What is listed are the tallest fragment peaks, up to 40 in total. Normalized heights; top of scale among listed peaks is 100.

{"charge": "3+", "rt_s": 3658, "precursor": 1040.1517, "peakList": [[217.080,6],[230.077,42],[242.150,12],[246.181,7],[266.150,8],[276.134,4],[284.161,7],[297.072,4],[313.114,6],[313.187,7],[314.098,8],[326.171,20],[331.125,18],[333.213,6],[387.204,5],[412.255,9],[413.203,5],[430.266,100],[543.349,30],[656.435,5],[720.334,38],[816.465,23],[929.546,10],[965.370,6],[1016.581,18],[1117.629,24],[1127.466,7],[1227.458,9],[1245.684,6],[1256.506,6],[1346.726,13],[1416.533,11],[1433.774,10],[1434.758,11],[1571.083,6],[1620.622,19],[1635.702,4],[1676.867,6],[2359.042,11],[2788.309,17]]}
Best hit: NDTPLDSNYC(+57.02)DFDKSTQTSIC(+57.02)ILPSVK
Chance of being right: 99%
Modified residues: carbamidomethylation on C10 and carbamidomethylation on C21; Backbone bonds with an ion: 14 of 26; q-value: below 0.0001; Measured neutral mass: 3117.433 Da; Stretches of unproven order: N1-D2, P4-K14, V26-K27
Peak assignments:
430.266	y4
230.077	b2
543.349	y5
1117.629	y10
816.465	y7
326.171	internal PLD
1016.581	y9
331.125	b3
2788.309	y24
1346.726	y12
1433.774	y13
929.546	y8
412.255	y4-H2O
314.098	b3-NH3
266.150	internal PSV-H2O
284.161	internal PSV
246.181	y2
217.080	internal DT
1245.684	y11
333.213	y3
313.114	b3-H2O
413.203	internal PLDS
656.435	y6
387.204	internal IC(+57.02)I

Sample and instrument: Sample organism: Schistosoma mansoni. Sample details: material: esophageal fragment; time: adult, 45 days after mouse infection. The digestion used trypsin.